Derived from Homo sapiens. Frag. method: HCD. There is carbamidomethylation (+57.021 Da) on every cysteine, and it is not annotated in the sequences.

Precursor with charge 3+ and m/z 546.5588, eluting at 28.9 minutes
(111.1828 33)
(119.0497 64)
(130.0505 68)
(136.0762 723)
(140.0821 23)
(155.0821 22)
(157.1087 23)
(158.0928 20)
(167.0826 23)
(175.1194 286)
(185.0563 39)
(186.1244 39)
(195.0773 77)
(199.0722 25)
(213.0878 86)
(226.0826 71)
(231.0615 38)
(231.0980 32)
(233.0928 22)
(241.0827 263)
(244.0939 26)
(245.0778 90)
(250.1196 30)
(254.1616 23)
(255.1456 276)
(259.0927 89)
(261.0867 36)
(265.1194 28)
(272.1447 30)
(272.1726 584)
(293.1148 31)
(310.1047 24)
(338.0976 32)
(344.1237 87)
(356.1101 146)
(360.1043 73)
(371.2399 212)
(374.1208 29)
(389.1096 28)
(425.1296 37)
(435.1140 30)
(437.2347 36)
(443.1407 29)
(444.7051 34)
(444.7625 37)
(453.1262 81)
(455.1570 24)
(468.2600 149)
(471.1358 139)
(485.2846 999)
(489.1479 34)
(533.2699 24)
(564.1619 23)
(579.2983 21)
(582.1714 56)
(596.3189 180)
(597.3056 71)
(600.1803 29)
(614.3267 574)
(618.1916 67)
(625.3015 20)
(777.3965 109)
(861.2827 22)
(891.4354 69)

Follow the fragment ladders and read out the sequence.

Charge 3+ and m/z 546.5588 put the neutral mass of the precursor at 1636.655 Da.

From the C-terminus, the y series, with water plus one proton (19.018) as its origin:
y1 175.1194: +156.1016 = R
y2 272.1726: +97.0532 = P
y3 371.2399: +99.0673 = V
y4 485.2846: +114.0447 = N
y5 614.3267: +129.0421 = E
y6 777.3965: +163.0698 = Y
y7 891.4354: +114.0389 = N
Spacing between the final y ion and MH+: 746.23 = an open gap

b ladder as read from the N-terminus, with a proton (1.007) as the base:
b2 259.0927: +258.0854 = tentatively E + E
b3 374.1208: +115.0281 = D
b4 489.1479: +115.0271 = D
b5 618.1916: +129.0437 = E
b7 861.2827: +243.0911 = a gap (could be D + Q, or E + N, or G + W, in either order)

The complement of y 891.4354 lies 129.04 from b 618.1916: E

These steps get as far as [gap 258.0854]DDEENYENVPR, leaving the gaps open.

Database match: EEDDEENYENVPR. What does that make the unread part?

258.0854: EE, 258.085 by calculation
The peptide's calculated mass is 1636.649 Da.

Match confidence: almost certain
Ions assigned:
175.1194: y1 +R
272.1726: y2 +P
371.2399: y3 +V
186.1244: y3²⁺
485.2846: y4 +N
614.3267: y5 +E
777.3965: y6 +Y
891.4354: y7 +N
259.0927: b2 +EE
374.1208: b3 +D
489.1479: b4 +D
618.1916: b5 +E
861.2827: b7 +EN
157.1087: y1-H2O
158.0928: y1-NH3
254.1616: y2-H2O
255.1456: y2-NH3
468.2600: y4-NH3
596.3189: y5-H2O
597.3056: y5-NH3
241.0827: b2-H2O
356.1101: b3-H2O
471.1358: b4-H2O
600.1803: b5-H2O
231.0980: a2
226.0826: int(EN-H2O)
231.0615: int(DD)
244.0939: int(EN)
245.0778: int(ED)
265.1194: int(YE-CO)
293.1148: int(YE)
360.1043: int(EDD)
136.0762: imm Y